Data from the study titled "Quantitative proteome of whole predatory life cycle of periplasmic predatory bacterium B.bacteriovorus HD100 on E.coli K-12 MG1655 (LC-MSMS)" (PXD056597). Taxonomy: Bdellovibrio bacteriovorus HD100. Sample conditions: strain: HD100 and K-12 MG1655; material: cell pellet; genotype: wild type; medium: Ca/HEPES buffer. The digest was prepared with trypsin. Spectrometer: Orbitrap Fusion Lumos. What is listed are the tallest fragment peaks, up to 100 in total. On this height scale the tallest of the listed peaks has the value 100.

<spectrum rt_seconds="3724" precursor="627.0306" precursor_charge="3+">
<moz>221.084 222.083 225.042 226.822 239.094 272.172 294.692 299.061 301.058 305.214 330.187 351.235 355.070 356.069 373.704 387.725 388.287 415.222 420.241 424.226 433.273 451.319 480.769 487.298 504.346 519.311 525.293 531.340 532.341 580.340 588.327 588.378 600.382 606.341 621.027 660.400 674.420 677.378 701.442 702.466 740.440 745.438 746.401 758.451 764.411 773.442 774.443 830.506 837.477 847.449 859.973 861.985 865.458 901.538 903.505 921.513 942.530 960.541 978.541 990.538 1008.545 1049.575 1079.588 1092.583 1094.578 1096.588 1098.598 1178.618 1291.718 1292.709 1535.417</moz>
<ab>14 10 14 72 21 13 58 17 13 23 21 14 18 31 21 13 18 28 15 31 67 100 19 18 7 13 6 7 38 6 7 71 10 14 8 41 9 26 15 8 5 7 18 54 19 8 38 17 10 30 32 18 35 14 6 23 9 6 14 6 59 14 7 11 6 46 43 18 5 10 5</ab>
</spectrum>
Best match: (tmtpro)-DVSASTLAELHK(tmtpro)
Posterior probability: 99%
Elemental formula: C70[13C]14H141N17[15N]4O26
Calculated mass: 1878.0708 Da
Mass error: -0.4 ppm
Matched intensity: 36%
Cleavages seen: 11 of 11
Observed mass: 1878.070 Da
Order not fixed by the main ion series: none
Fragment matches:
* 294.692 = y2^2
* 305.214 = cleaved tag
* 351.235 = y3^2
* 415.222 = int TLAE
* 420.241 = b1
* 451.319 = y1
* 519.311 = b2
* 588.327 = b3-H2O
* 588.378 = y2
* 606.341 = b3
* 621.027 = p-H2O^3
* 677.378 = b4
* 746.401 = b5-H2O
* 764.411 = b5
* 830.506 = y4
* 847.449 = b6-H2O
* 865.458 = b6
* 901.538 = y5
* 978.541 = b7
* 1049.575 = b8
* 1178.618 = b9